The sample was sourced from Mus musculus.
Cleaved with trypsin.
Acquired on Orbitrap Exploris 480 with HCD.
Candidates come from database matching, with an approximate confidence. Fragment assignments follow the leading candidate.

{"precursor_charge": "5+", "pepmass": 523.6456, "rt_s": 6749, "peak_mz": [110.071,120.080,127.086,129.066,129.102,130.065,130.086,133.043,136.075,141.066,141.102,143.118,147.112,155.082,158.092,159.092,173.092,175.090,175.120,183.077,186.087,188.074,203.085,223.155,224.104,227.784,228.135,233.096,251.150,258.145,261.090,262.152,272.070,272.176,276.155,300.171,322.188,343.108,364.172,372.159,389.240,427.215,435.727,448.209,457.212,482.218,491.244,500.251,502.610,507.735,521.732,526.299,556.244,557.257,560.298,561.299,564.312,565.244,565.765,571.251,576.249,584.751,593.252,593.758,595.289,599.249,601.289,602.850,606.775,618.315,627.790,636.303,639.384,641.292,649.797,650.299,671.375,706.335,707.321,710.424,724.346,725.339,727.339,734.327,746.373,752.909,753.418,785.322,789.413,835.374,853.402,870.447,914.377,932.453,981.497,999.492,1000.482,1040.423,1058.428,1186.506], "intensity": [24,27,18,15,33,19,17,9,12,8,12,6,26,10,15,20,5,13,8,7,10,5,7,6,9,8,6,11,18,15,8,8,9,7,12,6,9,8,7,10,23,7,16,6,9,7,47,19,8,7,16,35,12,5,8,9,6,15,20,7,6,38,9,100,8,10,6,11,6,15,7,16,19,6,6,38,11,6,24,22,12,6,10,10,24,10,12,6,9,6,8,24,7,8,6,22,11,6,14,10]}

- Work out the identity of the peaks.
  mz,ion
147.112,y1
276.155,y2
389.240,y3
526.299,y4
639.384,y5
710.424,y6
870.447,y7
435.727,y7++
999.492,y8
500.251,y8++
565.765,y9++
601.289,y10++
727.339,b6
364.172,b6++
457.212,b7++
521.732,b8++
565.244,b9++
1186.506,b10
593.758,b10++
650.299,b11++
707.321,b12++
129.102,y1-H2O
130.086,y1-NH3
258.145,y2-H2O
427.215,y7-NH3++
491.244,y8-H2O++
557.257,y9-NH3++
649.797,y11-NH3++
706.335,y12-NH3++
595.289,b5-NH3
448.209,b7-H2O++
556.244,b9-H2O++
584.751,b10-H2O++
641.292,b11-H2O++
734.327,b13-NH3++
158.092,int(NA-CO)
175.090,int(AM-CO)
186.087,int(NA)
203.085,int(AM)
223.155,int(LH-CO)
228.135,int(LN)
233.096,int(ME-CO)
251.150,int(LH)
261.090,int(ME)
322.188,int(ALH)
482.218,int(C[Carbamidomethyl]ALH)
785.322,int(PDRDDW)
110.071,Imm-H
133.043,Imm-C(cam)
159.092,Imm-W

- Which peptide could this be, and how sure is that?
  - KPDRDDWESGLNAMEC[Carbamidomethyl]ALHLEK	0.99

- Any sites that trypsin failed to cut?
  Uncut after R4; total 1.